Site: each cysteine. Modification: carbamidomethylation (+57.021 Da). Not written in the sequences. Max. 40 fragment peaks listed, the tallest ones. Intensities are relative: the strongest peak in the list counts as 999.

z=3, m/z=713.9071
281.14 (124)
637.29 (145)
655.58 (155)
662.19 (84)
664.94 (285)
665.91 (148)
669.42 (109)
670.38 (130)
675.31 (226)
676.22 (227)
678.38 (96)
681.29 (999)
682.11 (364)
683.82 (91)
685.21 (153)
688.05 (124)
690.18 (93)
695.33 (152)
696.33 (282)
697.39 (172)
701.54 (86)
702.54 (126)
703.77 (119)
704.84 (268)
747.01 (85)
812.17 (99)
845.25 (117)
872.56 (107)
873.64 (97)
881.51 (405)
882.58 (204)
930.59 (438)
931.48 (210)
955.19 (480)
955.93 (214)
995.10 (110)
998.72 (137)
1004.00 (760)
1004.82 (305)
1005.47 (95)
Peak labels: 281.14 y(2), 637.29 y(6)-H2O, 681.29 p-H3PO4+++, 812.17 b(6), 845.25 b(13)++, 881.51 b(15)-H3PO4++, 930.59 b(15)++, 955.19 b(16)-H3PO4++, 1004.00 b(16)++
Best hit: KEES[Phospho]EES[Phospho]EDDM[Oxidation]GFGLFD
Certainty: 99%
Lower-ranked matches: nothing close
Modified residues: phosphorylation on S4, phosphorylation on S7 and oxidation on M11 | Calculated mass: 2138.6953 Da | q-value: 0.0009 | Taxon: Mus musculus | Stretches of unproven order: K1-E6, S7-F13, G14-L15

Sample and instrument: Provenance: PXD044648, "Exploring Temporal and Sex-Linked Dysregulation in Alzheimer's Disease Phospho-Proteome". Material from Mus musculus was analysed. Sample details: material: hippocampus; time: 9 months of age; extract: TiO2-enriched phosphopeptides. enzyme=trypsin. The instrument was LTQ Orbitrap Elite, and the fragmentation method was CID. Fragments were measured at unit resolution, so match them within 0.5 m/z.